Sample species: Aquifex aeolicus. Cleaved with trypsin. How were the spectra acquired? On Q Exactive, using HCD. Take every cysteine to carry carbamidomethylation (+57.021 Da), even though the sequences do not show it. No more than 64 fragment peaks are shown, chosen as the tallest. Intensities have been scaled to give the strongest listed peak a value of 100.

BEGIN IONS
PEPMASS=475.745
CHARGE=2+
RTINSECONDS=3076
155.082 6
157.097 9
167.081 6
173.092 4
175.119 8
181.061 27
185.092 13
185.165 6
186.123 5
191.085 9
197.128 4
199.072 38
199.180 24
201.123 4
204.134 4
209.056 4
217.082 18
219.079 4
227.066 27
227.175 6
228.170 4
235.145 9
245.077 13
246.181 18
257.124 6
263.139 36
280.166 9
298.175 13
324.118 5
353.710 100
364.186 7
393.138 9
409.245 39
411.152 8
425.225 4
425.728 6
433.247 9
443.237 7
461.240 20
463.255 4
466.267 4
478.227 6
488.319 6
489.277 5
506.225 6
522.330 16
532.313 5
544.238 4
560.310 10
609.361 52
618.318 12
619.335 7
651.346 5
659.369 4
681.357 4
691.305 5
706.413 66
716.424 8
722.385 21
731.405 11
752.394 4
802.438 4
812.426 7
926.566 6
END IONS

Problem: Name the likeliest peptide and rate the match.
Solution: EDPSIYVK - very strong

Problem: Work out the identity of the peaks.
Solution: 157.097 int PS-CO; 167.081 int PS-H2O; 185.092 int PS; 201.123 int SI; 217.082 a2; 227.066 b2-H2O; 228.170 y2-H2O; 235.145 int YV-CO; 245.077 b2; 246.181 y2; 263.139 int YV; 280.166 int PSI-H2O; 298.175 int PSI; 324.118 b3-H2O; 353.710 y6²⁺; 364.186 int SIY; 409.245 y3; 411.152 b4-H2O; 461.240 int PSIY; 463.255 int SIYV; 522.330 y4; 560.310 int PSIYV; 609.361 y5; 706.413 y6

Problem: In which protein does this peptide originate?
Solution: Isoleucine--tRNA ligase (ileS, O66651), residues 211 to 218.

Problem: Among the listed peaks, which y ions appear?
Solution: y2, y3, y4, y5 and y6.